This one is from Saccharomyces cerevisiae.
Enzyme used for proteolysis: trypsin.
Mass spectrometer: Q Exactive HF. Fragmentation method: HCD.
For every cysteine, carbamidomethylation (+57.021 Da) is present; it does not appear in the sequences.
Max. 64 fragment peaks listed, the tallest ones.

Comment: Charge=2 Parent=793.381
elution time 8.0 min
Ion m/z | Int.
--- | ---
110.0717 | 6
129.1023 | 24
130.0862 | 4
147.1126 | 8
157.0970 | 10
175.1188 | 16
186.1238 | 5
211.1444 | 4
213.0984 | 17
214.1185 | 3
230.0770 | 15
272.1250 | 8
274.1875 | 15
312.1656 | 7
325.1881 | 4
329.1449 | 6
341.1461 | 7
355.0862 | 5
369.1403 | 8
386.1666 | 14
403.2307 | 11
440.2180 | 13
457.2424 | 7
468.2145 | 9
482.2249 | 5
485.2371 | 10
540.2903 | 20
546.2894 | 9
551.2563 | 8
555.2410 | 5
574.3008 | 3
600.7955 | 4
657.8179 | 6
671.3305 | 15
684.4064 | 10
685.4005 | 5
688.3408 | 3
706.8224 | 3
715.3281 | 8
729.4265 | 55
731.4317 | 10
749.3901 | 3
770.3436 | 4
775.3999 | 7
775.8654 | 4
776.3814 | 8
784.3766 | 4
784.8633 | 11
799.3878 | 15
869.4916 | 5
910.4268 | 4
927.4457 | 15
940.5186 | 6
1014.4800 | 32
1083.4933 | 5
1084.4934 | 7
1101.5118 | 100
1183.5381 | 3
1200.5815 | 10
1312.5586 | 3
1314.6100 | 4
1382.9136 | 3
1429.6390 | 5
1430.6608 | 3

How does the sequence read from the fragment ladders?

The precursor has m/z 793.381 and charge 2+, which gives a neutral mass of 1584.747 Da.

The y-ion series, read from the C-terminus, with a start of 19.018 (water plus a proton):
y1 175.1188: +156.1010 = R
y2 274.1875: +99.0687 = V
y3 403.2307: +129.0432 = E
y4 540.2903: +137.0596 = H
y5 671.3305: +131.0402 = M
y6 799.3878: +128.0573 = Q
y7 927.4457: +128.0579 = Q
y8 1014.4800: +87.0343 = S
y9 1101.5118: +87.0318 = S
y10 1200.5815: +99.0697 = V
y11 1314.6100: +114.0285 = N
y12 1429.6390: +115.0290 = D
MH+ minus the last y ion: 156.12 = maybe R

b fragments, read from the N-terminus, starting with one proton (1.007):
b? 157.0970: +156.0897 = possibly R, or G + V
b? 272.1250: +115.0280 = D
b? 386.1666: +114.0416 = N
b? 485.2371: +99.0705 = V
b? 1312.5586: +827.3215 = a gap (residues unknown)
MH+ less water exceeds the last b ion by 255.19, corresponding to possibly R + V

Sequence with mass gaps: <gap 156.0897>DNVSSQQMHEVR.

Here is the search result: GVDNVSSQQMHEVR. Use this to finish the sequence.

156.0897: GV, 156.090 by calculation
The peptide's calculated mass is 1584.731 Da.

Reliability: good
Labelled peaks: 1101.5118 y9+, 1014.4800 y8+, 129.1023 a2+, 540.2903 y4+, 175.1188 y1+, 927.4457 y7+, 671.3305 y5+, 230.0770 internal DN, 799.3878 y6+, 274.1875 y2+, 386.1666 b4+, 403.2307 y3+, 784.8633 parent-NH3++, 157.0970 b2+, 1200.5815 y10+, 485.2371 b5+, 468.2145 b5-NH3+, 369.1403 b4-NH3+, 715.3281 y12++, 551.2563 y9++, 272.1250 b3+, 457.2424 a5+, 1084.4934 y9-NH3+, 110.0717 imm. H, 329.1449 internal VDN, 657.8179 y11++, 1429.6390 y12+, 186.1238 internal NV-CO, 1083.4933 y9-H2O+, 555.2410 b6-NH3+, 784.3766 parent-H2O++, 910.4268 y7-NH3+, 1314.6100 y11+, 600.7955 y10++, 214.1185 internal NV, 706.8224 y12-NH3++, 1312.5586 b12+